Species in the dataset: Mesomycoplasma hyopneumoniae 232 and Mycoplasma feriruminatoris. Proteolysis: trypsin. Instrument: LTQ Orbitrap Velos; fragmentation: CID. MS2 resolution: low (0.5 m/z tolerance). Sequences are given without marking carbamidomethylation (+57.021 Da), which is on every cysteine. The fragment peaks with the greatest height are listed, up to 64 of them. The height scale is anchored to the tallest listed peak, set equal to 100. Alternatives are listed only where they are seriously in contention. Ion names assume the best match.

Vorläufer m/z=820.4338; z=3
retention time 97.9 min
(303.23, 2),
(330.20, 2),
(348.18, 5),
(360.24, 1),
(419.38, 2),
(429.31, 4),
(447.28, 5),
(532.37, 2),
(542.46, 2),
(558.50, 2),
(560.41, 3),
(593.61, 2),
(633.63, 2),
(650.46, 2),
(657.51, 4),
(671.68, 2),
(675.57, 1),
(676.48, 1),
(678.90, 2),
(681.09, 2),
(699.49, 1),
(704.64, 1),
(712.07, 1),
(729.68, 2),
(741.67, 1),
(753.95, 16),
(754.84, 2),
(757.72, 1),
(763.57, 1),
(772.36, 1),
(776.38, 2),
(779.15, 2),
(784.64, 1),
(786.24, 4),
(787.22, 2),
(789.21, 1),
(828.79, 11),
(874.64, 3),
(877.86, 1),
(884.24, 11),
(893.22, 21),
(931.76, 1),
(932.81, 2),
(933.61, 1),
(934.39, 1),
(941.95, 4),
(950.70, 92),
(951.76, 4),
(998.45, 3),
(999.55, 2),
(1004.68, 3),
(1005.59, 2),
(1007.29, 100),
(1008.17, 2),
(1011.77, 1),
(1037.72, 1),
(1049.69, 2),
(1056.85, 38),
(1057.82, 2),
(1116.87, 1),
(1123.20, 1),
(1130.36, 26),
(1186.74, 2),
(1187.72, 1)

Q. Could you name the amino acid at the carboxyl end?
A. K = lysine.

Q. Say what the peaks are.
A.
m/z 657.51: y_6+
m/z 1049.69: y_9+
m/z 678.90: y_12++
m/z 828.79: y_15++
m/z 950.70: y_17++
m/z 1007.29: y_18++
m/z 1056.85: y_19++
m/z 1130.36: y_20++
m/z 348.18: b_3+
m/z 447.28: b_4+
m/z 560.41: b_5+
m/z 884.24: y_16-H2O++
m/z 429.31: b_4-H2O+
m/z 542.46: b_5-H2O+
m/z 753.95: b_14-H2O++ or y_20+++
m/z 893.22: y_16++ or b_16-H2O++

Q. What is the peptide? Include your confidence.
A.
  SLFVLDEPTTGLHNYDVANLIK - confident

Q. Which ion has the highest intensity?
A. mz=1007.29; ion=y_18++; description=the last 18 residues (LDEPTTGLHNYDVANLIK), charge 2+

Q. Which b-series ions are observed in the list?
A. b3, b4 and b5.